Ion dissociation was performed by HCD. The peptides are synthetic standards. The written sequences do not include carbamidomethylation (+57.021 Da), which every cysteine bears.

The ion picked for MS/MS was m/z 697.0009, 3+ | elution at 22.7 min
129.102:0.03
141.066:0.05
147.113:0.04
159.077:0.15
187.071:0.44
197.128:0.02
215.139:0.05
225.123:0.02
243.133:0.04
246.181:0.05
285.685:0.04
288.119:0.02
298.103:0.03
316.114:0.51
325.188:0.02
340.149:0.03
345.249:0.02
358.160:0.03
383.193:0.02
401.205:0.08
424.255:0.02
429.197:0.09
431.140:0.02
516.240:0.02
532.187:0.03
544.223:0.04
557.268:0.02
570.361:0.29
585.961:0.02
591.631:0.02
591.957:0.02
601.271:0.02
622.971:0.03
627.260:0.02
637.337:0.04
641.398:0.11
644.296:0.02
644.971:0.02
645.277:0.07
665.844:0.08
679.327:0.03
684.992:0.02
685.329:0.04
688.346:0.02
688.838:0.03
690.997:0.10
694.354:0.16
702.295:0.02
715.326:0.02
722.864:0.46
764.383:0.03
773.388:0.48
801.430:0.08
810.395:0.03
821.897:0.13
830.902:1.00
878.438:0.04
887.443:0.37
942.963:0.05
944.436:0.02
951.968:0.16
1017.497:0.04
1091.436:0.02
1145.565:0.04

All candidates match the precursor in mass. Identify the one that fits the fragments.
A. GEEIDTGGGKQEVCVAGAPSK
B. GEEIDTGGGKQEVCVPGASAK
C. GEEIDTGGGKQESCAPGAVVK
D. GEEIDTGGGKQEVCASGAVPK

C = GEEIDTGGGKQESCAPGAVVK. The counts of b and y ions that match are 19 for A, 19 for B, 25 for C and 19 for D.

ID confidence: 0.99
Fragment ions:
* 830.902 = y17^2
* 316.114 = b3
* 773.388 = y16^2
* 722.864 = y15^2
* 187.071 = b2
* 887.443 = y18^2
* 570.361 = y6
* 951.968 = y19^2
* 694.354 = y14^2
* 159.077 = a2
* 821.897 = y17-18^2
* 641.398 = y7
* 690.997 = p-18^3
* 429.197 = b4
* 801.430 = y8
* 401.205 = a4
* 665.844 = y13^2
* 645.277 = b6
* 215.139 = internal EI-28
* 246.181 = y2
* 942.963 = y19-18^2
* 1017.497 = y10
* 544.223 = b5
* 878.438 = y18-18^2
* 147.113 = y1
* 243.133 = internal EI
* 637.337 = y12^2
* 1145.565 = y11
* 285.685 = y6^2
* 764.383 = y16-18^2
* 129.102 = y1-18
* 340.149 = internal EID-18
* 358.160 = internal EID
* 298.103 = b3-18
* 944.436 = b10
* 325.188 = internal PGAV
* 601.271 = b12^2
* 225.123 = internal EI-18
* 627.260 = b6-18
* 345.249 = y3
* 424.255 = internal PGAVV
* 288.119 = a3
* 702.295 = b7